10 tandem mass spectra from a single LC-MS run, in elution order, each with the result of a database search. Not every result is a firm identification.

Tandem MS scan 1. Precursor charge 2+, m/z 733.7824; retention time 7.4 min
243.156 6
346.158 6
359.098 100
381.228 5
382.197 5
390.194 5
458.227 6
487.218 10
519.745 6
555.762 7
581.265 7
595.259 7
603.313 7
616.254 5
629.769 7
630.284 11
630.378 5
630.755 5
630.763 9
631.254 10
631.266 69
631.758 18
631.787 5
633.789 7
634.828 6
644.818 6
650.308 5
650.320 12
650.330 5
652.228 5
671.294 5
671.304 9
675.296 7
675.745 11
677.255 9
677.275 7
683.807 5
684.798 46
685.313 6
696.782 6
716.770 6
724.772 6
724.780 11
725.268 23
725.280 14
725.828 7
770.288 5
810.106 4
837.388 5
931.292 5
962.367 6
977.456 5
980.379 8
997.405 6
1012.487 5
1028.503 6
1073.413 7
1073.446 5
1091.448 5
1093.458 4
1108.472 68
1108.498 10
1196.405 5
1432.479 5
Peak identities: 359.10 is y2 | 931.29 is y6 | 1196.41 is y8 | 650.31 is b6 | 980.38 is b8 | 1108.47 is b9 | 390.19 is b4-H2O | 962.37 is b8-H2O | 1091.45 is b9-NH3 | 243.16 is a3 | 684.80 is precursor-H3PO4++ | 724.78 is precursor-H2O++ | 725.27 is precursor-NH3++ | 725.28 is precursor-H2O++ isotope
Top hit: RGGHQNSY(ph)KPY(ph)
How sure: confident
Molecular formula: C57H85N19O23P2
Calculated mass: 1465.5541 Da
Precursor error: -2.6 ppm
Taxon: Homo sapiens

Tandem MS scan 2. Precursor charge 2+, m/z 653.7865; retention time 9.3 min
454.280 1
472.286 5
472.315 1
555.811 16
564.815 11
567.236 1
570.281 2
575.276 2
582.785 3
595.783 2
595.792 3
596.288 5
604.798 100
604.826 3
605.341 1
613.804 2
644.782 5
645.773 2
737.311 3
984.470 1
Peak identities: 472.29 is y4 | 570.28 is y9++ | 567.24 is b4 | 454.28 is y4-H2O | 737.31 is b6-H3PO4 | 604.80 is precursor-H3PO4++ | 644.78 is precursor-H2O++
Top hit: S(ph)RSRTS(ph)PVTR
How sure: tentative
Runners-up: SRS(ph)RTS(ph)PVTR (doubtful)

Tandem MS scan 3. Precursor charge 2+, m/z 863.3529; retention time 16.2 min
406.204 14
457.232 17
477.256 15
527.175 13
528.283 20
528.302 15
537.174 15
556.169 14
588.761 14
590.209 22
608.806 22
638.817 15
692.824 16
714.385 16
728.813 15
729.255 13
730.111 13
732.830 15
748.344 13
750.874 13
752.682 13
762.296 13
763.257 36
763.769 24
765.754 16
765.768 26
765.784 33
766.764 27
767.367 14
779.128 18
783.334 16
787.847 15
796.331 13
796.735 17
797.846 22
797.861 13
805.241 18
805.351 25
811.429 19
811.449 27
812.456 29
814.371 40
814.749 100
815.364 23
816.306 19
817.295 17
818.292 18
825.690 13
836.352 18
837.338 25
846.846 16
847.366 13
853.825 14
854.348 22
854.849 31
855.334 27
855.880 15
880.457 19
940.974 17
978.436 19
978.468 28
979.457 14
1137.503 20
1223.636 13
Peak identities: 528.28 is y5 | 714.39 is y7 | 811.45 is y8 | 978.44 is y9 | 590.21 is b6 | 880.46 is y9-H3PO4 | 692.82 is y15-H3PO4++ | 817.30 is b9-H3PO4 | 814.37 is precursor-H3PO4++ | 854.35 is precursor-H2O++ | 854.85 is precursor-NH3++ | 818.29 is b9-H3PO4 isotope
Top hit: QDDGSSSAS(ph)PSVQGAPR
How sure: fairly confident
Molecular formula: C64H105N22O32P
Calculated mass: 1724.7003 Da
Precursor error: -5.2 ppm
Taxon: Homo sapiens

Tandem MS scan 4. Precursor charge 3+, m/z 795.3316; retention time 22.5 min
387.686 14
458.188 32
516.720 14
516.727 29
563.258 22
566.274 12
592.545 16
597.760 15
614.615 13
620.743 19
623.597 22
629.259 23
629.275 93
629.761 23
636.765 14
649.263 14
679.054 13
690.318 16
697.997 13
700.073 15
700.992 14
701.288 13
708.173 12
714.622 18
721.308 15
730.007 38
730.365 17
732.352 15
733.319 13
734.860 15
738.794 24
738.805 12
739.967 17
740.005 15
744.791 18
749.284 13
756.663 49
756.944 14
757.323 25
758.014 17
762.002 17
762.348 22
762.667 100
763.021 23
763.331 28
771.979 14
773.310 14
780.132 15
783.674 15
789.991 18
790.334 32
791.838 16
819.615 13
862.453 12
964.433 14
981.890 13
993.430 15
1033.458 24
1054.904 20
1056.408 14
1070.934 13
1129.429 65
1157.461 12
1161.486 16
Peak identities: 649.26 is y5 | 458.19 is y7++ | 563.26 is y9++ | 738.79 is y12++ | 1054.90 is b18++ | 597.76 is y10-H3PO4++ | 773.31 is y13-H3PO4++ | 1161.49 is b11-H3PO4 | 629.76 is b12-H3PO4++ | 981.89 is b17-NH3++ | 762.67 is precursor-H3PO4+++
Top hit: APDSTLRS(ph)PSS(ph)PIHEEDEEK
How sure: tentative
Runners-up: APDS(ph)TLRSPSS(ph)PIHEEDEEK (doubtful); APDST(ph)LRSPSS(ph)PIHEEDEEK (doubtful)

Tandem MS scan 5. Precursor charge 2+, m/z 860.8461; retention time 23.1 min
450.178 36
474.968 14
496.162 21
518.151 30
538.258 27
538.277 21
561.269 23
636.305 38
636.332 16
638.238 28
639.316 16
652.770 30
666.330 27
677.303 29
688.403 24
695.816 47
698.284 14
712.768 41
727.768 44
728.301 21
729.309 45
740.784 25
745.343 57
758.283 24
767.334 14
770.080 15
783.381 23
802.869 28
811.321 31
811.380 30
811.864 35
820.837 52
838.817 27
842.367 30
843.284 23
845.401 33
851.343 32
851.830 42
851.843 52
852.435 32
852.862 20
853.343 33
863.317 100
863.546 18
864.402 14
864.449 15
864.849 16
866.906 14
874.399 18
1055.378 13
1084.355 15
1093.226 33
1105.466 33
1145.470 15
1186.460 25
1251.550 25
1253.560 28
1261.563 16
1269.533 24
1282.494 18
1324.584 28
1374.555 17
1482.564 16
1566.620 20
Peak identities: 450.18 is y3 | 698.28 is y5 | 1055.38 is y7 | 1282.49 is y9 | 1482.56 is y11 | 538.26 is b5 | 666.33 is b6 | 1566.62 is y12-NH3 | 811.86 is precursor-H3PO4++ | 851.84 is precursor-H2O++
Top hit: HTAEVQY(ph)NFTC(cam)DR
How sure: fairly confident
Molecular formula: C69H102N21O27PS
Calculated mass: 1719.6712 Da
Precursor error: +3.7 ppm
Taxon: Homo sapiens

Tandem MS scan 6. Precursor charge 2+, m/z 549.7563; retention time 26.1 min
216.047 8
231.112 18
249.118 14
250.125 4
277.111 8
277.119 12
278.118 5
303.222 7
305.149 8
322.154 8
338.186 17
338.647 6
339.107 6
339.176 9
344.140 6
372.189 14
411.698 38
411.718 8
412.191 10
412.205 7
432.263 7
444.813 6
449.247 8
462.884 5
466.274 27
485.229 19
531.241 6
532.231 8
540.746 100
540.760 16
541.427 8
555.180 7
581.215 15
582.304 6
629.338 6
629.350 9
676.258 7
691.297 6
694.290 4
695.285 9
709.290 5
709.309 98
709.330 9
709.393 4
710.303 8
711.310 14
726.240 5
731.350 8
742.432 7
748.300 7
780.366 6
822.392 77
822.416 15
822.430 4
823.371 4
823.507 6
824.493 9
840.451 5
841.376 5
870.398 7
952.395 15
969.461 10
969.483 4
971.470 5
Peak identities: 466.27 is y3 | 709.31 is y4 | 822.39 is y5 | 411.70 is y5++ | 969.46 is y6 | 485.23 is y6++ | 277.12 is b2 | 952.40 is b6 | 449.25 is y3-NH3 | 691.30 is y4-H2O | 372.19 is b3-H2O | 540.75 is precursor-H2O++
Top hit: EFLY(ph)YRK
How sure: fairly confident
Molecular formula: C50H72N11O15P
Calculated mass: 1097.4947 Da
Precursor error: +3.0 ppm
Taxon: Homo sapiens

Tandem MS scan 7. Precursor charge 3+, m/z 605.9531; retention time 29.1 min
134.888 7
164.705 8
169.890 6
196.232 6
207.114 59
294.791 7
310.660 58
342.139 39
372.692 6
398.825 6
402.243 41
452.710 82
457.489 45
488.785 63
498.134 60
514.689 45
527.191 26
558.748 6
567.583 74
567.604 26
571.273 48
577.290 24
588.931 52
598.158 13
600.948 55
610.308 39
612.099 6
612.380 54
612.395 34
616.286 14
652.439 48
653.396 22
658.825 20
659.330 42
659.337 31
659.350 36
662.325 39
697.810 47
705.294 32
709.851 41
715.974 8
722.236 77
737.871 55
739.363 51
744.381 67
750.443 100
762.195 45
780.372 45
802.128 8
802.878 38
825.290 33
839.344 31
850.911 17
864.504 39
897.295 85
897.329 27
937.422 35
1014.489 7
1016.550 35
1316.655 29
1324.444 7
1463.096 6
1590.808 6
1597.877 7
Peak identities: 402.24 is y4 | 612.38 is y6 | 488.79 is y9++ | 610.31 is y10++ | 1316.66 is y11 | 658.83 is y11++ | 737.87 is y13++ | 850.91 is y15++ | 567.60 is y15+++
Top hit: DPEGTPY(ph)INHPIGVAR
How sure: fairly confident
Molecular formula: C77H119N22O27P
Calculated mass: 1814.8353 Da
Precursor error: +1.2 ppm
Taxon: Homo sapiens

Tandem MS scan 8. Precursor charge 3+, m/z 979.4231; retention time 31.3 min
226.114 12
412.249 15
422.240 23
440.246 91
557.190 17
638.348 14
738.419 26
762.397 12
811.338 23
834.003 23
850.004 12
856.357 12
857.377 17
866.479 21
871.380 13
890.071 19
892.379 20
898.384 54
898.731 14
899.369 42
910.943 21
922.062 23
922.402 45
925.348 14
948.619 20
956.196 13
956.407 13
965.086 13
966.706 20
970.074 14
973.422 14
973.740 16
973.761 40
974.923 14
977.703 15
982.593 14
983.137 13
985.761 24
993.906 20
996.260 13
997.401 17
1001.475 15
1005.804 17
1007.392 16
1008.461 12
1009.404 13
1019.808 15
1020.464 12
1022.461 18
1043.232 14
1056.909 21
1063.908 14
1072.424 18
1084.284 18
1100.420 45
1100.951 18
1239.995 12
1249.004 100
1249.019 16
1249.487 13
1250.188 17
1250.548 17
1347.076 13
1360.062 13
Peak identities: 857.38 is y16++ | 1007.39 is y18++ | 1100.42 is y20++ | 1249.00 is y23++ | 1347.08 is y25++ | 898.38 is y25+++ | 922.06 is y26+++ | 440.25 is b5 | 638.35 is b7 | 1240.00 is y23-H2O++ | 422.24 is b5-H2O | 973.42 is precursor-H2O+++ | 973.74 is precursor-NH3+++ | 922.40 is y26+++ isotope | 973.76 is precursor-H2O+++ isotope
Top hit: ATAPVPTVGEGY(ph)GY(ph)GHESELSQASAAAR
How sure: tentative

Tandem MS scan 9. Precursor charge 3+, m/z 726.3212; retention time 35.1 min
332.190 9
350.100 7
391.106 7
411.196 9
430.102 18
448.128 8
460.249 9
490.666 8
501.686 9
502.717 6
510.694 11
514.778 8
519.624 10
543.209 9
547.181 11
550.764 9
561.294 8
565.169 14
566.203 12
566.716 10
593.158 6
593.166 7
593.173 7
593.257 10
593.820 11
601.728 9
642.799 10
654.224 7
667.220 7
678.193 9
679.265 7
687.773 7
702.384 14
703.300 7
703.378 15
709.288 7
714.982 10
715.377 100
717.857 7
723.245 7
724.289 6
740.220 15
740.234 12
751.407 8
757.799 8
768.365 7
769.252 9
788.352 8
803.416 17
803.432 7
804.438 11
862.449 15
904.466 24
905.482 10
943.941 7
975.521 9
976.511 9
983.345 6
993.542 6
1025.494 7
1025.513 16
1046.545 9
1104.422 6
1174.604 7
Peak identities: 332.19 is y3 | 702.38 is y7 | 803.43 is y8 | 904.47 is y9 | 975.52 is y10 | 1046.55 is y11 | 1174.60 is y12 | 411.20 is b5 | 654.22 is b6 | 769.25 is b7 | 514.78 is y11-H2O++
Top hit: GPNAAY(ph)DFSQAATTGELAANK
How sure: confident
Molecular formula: C90H138N25O36P
Calculated mass: 2175.9474 Da
Precursor error: -2.6 ppm
Taxon: Homo sapiens

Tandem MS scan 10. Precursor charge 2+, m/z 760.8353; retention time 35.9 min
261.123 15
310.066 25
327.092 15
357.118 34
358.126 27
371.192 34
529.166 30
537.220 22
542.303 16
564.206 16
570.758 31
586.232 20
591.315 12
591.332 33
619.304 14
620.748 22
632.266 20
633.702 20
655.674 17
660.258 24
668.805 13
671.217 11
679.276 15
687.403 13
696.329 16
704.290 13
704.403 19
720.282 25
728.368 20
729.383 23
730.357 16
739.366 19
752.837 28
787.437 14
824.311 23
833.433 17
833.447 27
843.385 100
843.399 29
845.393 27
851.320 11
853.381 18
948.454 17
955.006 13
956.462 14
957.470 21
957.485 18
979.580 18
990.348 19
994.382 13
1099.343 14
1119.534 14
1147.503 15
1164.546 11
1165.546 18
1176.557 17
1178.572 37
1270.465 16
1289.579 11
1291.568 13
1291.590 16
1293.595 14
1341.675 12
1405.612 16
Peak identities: 591.32 is y5 | 704.40 is y6 | 833.45 is y7 | 948.45 is y8 | 1164.55 is y10 | 704.29 is y11++ | 357.12 is b2 | 1147.50 is y10-NH3
Top hit: LY(ph)SEDELPAEFK
How sure: fairly confident
Molecular formula: C66H98N13O26P
Calculated mass: 1519.6484 Da
Precursor error: +5.1 ppm
Taxon: Homo sapiens
Likely also present: NNDGYIDYAEFAK, 2+, precursor 760.34. Ions: 564.21 is b5 | 728.37 is y6 | 843.39 is y7 | 1119.53 is y9 | 1176.56 is y10 | 1291.59 is y11

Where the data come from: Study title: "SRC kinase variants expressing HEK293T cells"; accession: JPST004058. Biological source: Homo sapiens. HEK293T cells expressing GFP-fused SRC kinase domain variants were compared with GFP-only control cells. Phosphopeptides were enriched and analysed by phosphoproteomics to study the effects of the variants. Experimental condition: strain: HEK293T; material: cell lysate; extract: TiO2 phosphopeptide enrichment. Protein digestion was performed with trypsin.